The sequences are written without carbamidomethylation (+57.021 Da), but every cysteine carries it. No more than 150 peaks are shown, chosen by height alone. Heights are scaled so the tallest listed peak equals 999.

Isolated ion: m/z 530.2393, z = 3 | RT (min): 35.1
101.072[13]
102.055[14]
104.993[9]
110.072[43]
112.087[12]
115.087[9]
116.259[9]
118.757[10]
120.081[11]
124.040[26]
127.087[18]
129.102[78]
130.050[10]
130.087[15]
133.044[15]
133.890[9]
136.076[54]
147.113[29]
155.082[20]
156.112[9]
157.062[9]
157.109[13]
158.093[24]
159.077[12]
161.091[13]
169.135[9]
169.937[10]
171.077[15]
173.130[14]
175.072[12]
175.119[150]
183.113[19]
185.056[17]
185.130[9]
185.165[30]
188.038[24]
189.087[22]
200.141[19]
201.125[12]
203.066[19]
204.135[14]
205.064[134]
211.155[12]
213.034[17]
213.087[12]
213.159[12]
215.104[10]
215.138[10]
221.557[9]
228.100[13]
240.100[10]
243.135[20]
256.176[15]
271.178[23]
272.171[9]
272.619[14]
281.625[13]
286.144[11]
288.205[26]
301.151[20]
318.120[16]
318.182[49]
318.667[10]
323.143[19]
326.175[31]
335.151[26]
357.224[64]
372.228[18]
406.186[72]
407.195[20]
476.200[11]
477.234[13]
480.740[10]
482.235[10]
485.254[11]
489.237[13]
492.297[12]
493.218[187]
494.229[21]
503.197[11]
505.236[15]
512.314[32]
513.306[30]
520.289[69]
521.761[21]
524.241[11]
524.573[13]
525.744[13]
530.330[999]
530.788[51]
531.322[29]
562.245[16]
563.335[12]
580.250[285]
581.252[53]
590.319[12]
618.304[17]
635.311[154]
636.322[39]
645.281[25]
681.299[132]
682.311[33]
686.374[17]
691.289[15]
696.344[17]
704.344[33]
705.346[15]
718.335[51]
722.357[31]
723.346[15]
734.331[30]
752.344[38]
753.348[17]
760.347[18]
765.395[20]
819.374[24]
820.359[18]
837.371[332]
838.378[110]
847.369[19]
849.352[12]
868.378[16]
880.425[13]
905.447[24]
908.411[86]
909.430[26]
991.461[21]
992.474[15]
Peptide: RVTYDSDATSSACR, 99%
PTMs: only the fixed ones
Monoisotopic mass: 1587.6947 Da
Precursor mass error: +0.8 ppm
Cleavages seen: 12 of 13
Protein match: Leptin receptor gene-related protein (Leprot, O89013)
Fragment annotation:
175.12 → y1
335.15 → y2
406.19 → y3
493.22 → y4
580.25 → y5
681.30 → y6
752.34 → y7
256.18 → b2
357.22 → b3
520.29 → b4
635.31 → b5
722.36 → b6
837.37 → b7
908.41 → b8
505.24 → b9^2
157.11 → y1-18
158.09 → y1-17
318.12 → y2-17
476.20 → y4-17
562.25 → y5-18
281.63 → y5-18^2
734.33 → y7-18
849.35 → y8-18
120.08 → b2-17^2
704.34 → b6-18
819.37 → b7-18
820.36 → b7-17
991.46 → b9-18
524.24 → prec-18^3
157.06 → int SS-18
159.08 → int SA
161.09 → int TS-28
171.08 → int TS-18
173.13 → int VT-28
175.07 → int SS
183.11 → int VT-18
185.06 → int DS-18
189.09 → int TS
201.13 → int VT
203.07 → int DS
112.09 → imm R-17
133.04 → imm C(cam)
136.08 → imm Y
524.57 → prec-18^3+i
581.25 → y5+i
705.35 → b6-18+i
753.35 → y7+i
838.38 → b7+i

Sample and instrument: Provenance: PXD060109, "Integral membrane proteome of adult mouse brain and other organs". Species of origin: Mus musculus. Experimental condition: genotype: wild type; material: spleen; extract: integral membrane fraction (carbonate-extracted); time: adult. The peptides result from digestion with trypsin.